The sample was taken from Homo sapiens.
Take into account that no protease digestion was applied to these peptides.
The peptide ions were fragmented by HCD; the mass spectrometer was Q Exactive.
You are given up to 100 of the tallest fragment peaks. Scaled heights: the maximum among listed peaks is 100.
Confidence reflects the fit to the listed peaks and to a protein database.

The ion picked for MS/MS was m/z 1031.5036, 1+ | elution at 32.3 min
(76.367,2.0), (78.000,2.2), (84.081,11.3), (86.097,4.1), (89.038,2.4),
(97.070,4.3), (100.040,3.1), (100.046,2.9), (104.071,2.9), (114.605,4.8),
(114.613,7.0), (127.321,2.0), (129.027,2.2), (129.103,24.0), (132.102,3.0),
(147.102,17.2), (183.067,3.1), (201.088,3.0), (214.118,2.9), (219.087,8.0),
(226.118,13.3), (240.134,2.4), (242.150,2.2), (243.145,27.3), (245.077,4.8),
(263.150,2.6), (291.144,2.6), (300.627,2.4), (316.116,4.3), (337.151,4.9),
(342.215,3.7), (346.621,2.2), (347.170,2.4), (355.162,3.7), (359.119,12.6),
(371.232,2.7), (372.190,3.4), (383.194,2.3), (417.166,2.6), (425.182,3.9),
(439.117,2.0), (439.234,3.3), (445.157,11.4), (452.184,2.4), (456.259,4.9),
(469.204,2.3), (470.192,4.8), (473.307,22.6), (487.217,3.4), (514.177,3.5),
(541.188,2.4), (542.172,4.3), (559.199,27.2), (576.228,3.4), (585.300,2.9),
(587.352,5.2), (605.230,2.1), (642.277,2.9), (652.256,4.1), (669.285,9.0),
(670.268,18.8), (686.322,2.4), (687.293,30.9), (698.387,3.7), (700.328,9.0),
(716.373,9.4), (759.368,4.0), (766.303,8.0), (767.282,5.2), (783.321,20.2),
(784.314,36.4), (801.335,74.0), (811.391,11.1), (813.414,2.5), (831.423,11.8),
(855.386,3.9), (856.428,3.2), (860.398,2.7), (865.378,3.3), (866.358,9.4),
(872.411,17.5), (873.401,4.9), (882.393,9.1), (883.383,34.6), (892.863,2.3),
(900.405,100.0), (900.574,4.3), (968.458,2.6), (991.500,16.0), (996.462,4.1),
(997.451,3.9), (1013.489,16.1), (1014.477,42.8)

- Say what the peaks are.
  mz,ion
132.102,y1
473.307,y4
587.352,y5
831.423,y7
201.088,b2
316.116,b3
445.157,b4
559.199,b5
687.293,b6
801.335,b7
900.405,b8
698.387,y6-H2O
813.414,y7-H2O
541.188,b5-H2O
542.172,b5-NH3
669.285,b6-H2O
670.268,b6-NH3
783.321,b7-H2O
784.314,b7-NH3
882.393,b8-H2O
883.383,b8-NH3
872.411,a8
1013.489,precursor-H2O
1014.477,precursor-NH3
214.118,NV internal
243.145,NK internal
245.077,ED internal
342.215,KNV internal
359.119,DEN internal
372.190,ENK internal
456.259,NKNV internal
487.217,DENK internal
84.081,immonium K-NH3
86.097,immonium L/I

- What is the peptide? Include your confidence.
  #1 AEDENKNVL	very high, 99%